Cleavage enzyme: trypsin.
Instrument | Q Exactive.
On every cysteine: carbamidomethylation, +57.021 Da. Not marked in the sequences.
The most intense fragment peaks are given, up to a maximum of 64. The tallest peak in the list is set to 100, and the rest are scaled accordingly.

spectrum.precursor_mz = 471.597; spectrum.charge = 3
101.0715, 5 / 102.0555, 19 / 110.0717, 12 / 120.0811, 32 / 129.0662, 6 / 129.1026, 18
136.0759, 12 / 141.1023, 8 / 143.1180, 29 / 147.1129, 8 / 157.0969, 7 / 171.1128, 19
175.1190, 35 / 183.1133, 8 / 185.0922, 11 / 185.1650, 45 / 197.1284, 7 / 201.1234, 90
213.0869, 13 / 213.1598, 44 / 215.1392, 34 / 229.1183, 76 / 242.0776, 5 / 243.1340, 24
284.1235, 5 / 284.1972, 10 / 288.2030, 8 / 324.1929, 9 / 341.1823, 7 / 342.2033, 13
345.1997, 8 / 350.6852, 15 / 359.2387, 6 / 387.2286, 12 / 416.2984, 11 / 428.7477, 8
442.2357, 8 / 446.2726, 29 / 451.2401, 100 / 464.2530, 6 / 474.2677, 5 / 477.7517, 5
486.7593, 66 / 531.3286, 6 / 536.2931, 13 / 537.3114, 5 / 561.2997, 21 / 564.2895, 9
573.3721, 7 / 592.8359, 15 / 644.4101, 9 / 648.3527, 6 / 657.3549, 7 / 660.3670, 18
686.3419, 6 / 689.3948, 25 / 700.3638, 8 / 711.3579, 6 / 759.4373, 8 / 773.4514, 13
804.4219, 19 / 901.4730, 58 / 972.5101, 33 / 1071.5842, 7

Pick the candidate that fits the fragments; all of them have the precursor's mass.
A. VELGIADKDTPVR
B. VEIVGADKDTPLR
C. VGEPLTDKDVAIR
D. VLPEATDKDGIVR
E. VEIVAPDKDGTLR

Candidate E: VEIVAPDKDGTLR.

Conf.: 0.99
Fragment assignments: 102.0555 [E immonium], 143.1180 [int. VA-CO], 171.1128 [int. VA], 175.1190 [y1], 185.0922 [int. PD-CO], 185.1650 [int. IV-CO], 197.1284 [int. TL-H2O], 201.1234 [a2], 213.0869 [int. PD], 213.1598 [int. IV], 215.1392 [int. TL], 229.1183 [b2], 243.1340 [int. EI], 284.1235 [int. APD], 284.1972 [int. IVA], 288.2030 [y2], 324.1929 [b3-H2O], 341.1823 [int. PDK], 342.2033 [b3], 345.1997 [y6 2+], 442.2357 [y8-H2O 2+], 446.2726 [y4], 451.2401 [y8 2+], 477.7517 [y9-H2O 2+], 486.7593 [y9 2+], 536.2931 [y10 2+], 561.2997 [y5], 592.8359 [y11 2+], 648.3527 [y12-H2O 2+], 657.3549 [y12 2+], 689.3948 [y6], 804.4219 [y7], 901.4730 [y8], 972.5101 [y9], 1071.5842 [y10]